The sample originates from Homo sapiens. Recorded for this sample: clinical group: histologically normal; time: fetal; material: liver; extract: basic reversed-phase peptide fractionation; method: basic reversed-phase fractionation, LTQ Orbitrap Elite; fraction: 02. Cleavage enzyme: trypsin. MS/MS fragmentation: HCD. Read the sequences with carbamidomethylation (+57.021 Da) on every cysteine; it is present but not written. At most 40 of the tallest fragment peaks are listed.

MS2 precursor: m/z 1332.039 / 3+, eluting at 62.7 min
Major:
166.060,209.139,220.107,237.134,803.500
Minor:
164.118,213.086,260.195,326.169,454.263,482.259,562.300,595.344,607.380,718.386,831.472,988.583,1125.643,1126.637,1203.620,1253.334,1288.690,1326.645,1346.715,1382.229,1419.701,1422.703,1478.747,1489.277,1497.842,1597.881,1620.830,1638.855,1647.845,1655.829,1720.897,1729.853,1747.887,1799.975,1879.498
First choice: VHPDLGVIWVDAHTDIN(+0.98)TPLTTTSGNLHGQPVSFLLK - 85%
Modified residues: deamidation on N17; Formula: C181H281N47O55; Calculated monoisotopic mass: 3993.0636 Da; Explained intensity: 64%; Bond coverage: 15 of 36; Protein match: Arginase-1 (ARG1, P05089); Location: 114-150; Precursor neutral mass: 3993.095 Da
Annotated peaks: 260.195: y(2) | 607.380: y(5) | 803.500: y(7) | 988.583: y(9) | 1125.643: y(10) | 1597.881: y(15) | 1799.975: y(17) | 1346.715: y(25)++ | 1382.229: y(26)++ | 1489.277: y(28)++ | 1638.855: y(30)++ | 1879.498: y(35)++ | 237.134: b(2) | 562.300: b(5) | 718.386: b(7) | 831.472: b(8) | 1655.829: b(15) | 209.139: a(2) | 213.086: int PD | 326.169: int PDL | 482.259: int PDLGV | 595.344: int PDLGVI | 1126.637: y(10) isotope